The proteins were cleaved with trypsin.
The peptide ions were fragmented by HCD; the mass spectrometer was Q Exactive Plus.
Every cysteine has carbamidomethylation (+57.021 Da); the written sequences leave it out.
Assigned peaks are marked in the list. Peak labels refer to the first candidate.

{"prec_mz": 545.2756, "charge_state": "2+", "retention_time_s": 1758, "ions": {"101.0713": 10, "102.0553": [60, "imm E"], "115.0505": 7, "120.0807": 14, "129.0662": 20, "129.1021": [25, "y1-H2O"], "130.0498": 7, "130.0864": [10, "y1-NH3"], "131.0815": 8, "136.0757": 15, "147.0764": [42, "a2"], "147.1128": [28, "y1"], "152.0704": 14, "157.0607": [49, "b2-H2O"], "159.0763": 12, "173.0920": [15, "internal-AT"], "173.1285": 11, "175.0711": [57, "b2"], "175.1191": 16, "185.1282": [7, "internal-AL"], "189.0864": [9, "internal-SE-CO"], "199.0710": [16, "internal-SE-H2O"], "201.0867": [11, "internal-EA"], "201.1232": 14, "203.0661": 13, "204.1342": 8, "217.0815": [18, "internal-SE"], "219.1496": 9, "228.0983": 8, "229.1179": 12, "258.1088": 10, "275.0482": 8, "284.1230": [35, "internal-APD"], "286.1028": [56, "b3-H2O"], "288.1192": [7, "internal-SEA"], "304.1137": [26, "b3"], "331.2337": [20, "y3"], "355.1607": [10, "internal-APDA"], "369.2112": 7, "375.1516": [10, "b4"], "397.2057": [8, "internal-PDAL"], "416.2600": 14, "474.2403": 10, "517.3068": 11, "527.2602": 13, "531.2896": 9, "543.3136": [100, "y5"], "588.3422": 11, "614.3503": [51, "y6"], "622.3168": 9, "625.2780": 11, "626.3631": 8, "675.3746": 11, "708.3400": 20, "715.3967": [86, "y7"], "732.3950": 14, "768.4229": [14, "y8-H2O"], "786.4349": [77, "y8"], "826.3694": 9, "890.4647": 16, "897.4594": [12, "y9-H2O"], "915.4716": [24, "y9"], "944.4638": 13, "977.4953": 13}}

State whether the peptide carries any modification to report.
Modifications to report: none.

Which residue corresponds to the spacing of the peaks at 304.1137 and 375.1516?
The interval measures 71.0379 and matches alanine (A), residue mass 71.0371.

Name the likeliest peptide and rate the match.
- SSEATAPDALK: 99%
Looks chimeric with: LSGTGSAGATIR, charge 2, m/z 545.80; its peaks: 175.1191 is y1, 201.1232 is b2, 517.3068 is y5, 588.3422 is y6, 675.3746 is y7, 732.3950 is y8, 890.4647 is y10, 977.4953 is y11